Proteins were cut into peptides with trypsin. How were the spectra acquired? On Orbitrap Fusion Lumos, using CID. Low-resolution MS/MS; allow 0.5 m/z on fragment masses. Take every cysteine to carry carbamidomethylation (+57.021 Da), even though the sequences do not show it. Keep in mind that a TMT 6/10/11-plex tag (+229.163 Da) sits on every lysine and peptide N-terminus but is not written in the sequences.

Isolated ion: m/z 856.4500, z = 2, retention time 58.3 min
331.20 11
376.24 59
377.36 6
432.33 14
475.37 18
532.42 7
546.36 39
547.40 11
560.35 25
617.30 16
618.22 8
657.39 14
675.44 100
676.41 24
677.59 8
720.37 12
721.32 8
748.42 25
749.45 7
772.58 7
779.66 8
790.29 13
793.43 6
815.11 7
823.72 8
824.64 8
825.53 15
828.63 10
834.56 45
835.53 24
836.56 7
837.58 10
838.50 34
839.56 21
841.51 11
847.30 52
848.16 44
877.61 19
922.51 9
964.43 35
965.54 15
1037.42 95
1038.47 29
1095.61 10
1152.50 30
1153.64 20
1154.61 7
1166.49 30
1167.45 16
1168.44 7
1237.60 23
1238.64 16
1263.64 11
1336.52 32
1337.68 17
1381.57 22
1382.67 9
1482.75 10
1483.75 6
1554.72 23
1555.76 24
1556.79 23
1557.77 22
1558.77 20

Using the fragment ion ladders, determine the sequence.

The precursor sits at m/z 856.4500 with charge 2+, so the neutral mass is 1710.885 Da.

y ions read from the C-terminal end; the starting point is water plus a proton (19.018):
y1 376.24: +357.22 = K(+229.16)
y2 475.37: +99.13 = V
y3 546.36: +70.99 = A
y4 675.44: +129.08 = E
y5 790.29: +114.85 = D
y7 964.43: +174.14 = a mass that would fit S + S
y8 1095.61: +131.18 = M
y9 1152.50: +56.89 = G
y11 1381.57: +229.07 = tentatively D + N, or Q + T, order unknown
From the final y ion to the full peptide (MH+): 330.32 = T with the terminal +229.16

b ladder from the N-terminus, baseline proton = 1.007:
b1 331.20: +330.19 = T with the terminal +229.16
b2 432.33: +101.13 = T
b3 560.35: +128.02 = Q
b4 617.30: +56.95 = G
b5 748.42: +131.12 = M
b7 922.51: +174.09 = a mass that would fit S + S
b8 1037.42: +114.91 = D
b9 1166.49: +129.07 = E
b10 1237.60: +71.11 = A
b11 1336.52: +98.92 = V
From: last b ion; to: whole peptide (MH+ - H2O); difference: 357.36 = K(+229.16)

Result: TTQGM(174.09 Da)DEAVK, incomplete where a mass is shown.

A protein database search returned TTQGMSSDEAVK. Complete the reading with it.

Gap 174.09 -> SS (174.064)
Peptide mass: 1710.886 Da (calculated).

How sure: 99%
Assigned peaks:
331.20  b1
376.24  y1
377.36  y1 iso1
432.33  b2
475.37  y2
532.42  a3
546.36  y3
547.40  y3 iso1
560.35  b3
617.30  b4
618.22  b4 iso1
657.39  y4-H2O
675.44  y4
676.41  y4 iso1
720.37  a5
748.42  b5
749.45  b5 iso1
790.29  y5
847.30  prec-H2O 2+
922.51  b7
964.43  y7
965.54  y7 iso1
1037.42  b8
1038.47  b8 iso1
1095.61  y8
1152.50  y9
1153.64  y9 iso1
1166.49  b9
1167.45  b9 iso1
1237.60  b10
1238.64  b10 iso1
1263.64  y10-NH3
1336.52  b11
1337.68  b11 iso1
1381.57  y11
1382.67  y11 iso1